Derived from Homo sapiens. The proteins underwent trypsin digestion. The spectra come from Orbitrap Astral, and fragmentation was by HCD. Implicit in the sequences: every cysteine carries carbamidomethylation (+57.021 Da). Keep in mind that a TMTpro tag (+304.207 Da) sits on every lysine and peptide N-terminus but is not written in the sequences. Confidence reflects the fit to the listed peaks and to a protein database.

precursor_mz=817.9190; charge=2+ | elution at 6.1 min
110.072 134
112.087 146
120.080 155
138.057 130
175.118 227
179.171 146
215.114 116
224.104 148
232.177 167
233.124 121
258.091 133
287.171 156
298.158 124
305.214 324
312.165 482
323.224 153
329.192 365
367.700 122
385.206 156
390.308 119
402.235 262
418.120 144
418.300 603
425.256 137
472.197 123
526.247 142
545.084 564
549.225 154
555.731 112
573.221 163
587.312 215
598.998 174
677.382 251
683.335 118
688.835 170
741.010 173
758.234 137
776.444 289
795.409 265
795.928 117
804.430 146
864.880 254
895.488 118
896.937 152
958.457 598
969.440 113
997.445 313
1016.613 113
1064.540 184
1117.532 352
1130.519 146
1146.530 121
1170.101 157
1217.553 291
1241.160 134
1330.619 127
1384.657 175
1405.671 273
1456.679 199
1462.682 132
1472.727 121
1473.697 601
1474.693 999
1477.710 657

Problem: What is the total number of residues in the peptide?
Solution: The peptide is 12 residues long.

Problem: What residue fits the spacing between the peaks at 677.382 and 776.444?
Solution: Delta = 99.062; match: valine (V) (residue mass 99.068).

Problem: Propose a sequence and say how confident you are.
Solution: LSGDVLCPCPGR
Certainty: 99%
Lower-ranked matches: n/a

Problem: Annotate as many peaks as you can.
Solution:
112.087 → R-NH3 immonium
175.118 → y1
215.114 → y2-NH3
305.214 → whole tag
312.165 → y3-NH3
329.192 → y3
385.206 → int GDVL
390.308 → a1
418.120 → int CPC
418.300 → b1
472.197 → y4-NH3
677.382 → b4
776.444 → b5
958.457 → y8
1130.519 → y10
1217.553 → y11

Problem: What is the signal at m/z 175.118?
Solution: The peak at m/z 175.118 is assigned to y1, which represents the last residue (R), charge 1+.

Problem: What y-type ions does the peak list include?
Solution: y1, y3, y8, y10 and y11.